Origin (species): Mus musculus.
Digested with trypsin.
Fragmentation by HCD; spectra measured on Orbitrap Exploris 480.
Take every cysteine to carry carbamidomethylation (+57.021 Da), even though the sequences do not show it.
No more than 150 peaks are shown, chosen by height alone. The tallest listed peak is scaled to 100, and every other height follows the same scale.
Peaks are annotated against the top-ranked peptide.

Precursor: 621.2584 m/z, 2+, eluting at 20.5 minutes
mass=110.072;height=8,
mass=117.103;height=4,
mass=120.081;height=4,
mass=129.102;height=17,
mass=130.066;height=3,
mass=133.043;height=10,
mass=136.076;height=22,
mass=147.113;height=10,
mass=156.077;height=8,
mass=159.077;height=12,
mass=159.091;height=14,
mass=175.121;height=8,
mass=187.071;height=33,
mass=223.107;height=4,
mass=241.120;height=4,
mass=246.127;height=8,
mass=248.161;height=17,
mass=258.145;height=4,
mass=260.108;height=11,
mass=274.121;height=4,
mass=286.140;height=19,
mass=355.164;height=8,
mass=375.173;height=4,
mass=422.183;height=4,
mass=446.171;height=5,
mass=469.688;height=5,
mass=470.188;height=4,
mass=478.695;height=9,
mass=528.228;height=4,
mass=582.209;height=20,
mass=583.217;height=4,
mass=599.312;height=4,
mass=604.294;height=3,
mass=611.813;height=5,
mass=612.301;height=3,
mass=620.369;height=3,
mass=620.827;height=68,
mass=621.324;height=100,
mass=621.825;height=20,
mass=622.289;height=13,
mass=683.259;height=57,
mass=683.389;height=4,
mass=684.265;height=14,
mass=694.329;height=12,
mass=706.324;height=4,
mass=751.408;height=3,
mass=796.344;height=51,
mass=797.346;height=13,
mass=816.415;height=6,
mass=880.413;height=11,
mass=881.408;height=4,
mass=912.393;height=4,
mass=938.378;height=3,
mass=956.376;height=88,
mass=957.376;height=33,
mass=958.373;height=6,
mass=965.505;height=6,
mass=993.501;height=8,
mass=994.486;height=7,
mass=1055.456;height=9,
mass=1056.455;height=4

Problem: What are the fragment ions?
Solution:
175.121,y1
422.183,y3
582.209,y4
683.259,y5
796.344,y6
956.376,y7
478.695,y7^2
1055.456,y8
528.228,y8^2
187.071,b2
286.140,b3
446.171,b4
469.688,y7-18^2
159.077,a2
258.145,a3
246.127,int CL-28
260.108,int VC
274.121,int CL
133.043,immonium C(cam)
470.188,y7-18^2 isotope
583.217,y4 isotope
684.265,y5 isotope
797.346,y6 isotope
957.376,y7 isotope
958.373,y7 2nd isotope
1056.455,y8 isotope

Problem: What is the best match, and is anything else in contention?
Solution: DAVCLTCCSR (high, 99%)

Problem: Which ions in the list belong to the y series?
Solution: y1, y3, y4, y5, y6, y7 and y8.

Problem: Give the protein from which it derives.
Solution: SUMO-activating enzyme subunit 1 (Sae1, Q9R1T2), residues 131 to 140.

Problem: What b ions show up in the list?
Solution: b2, b3 and b4.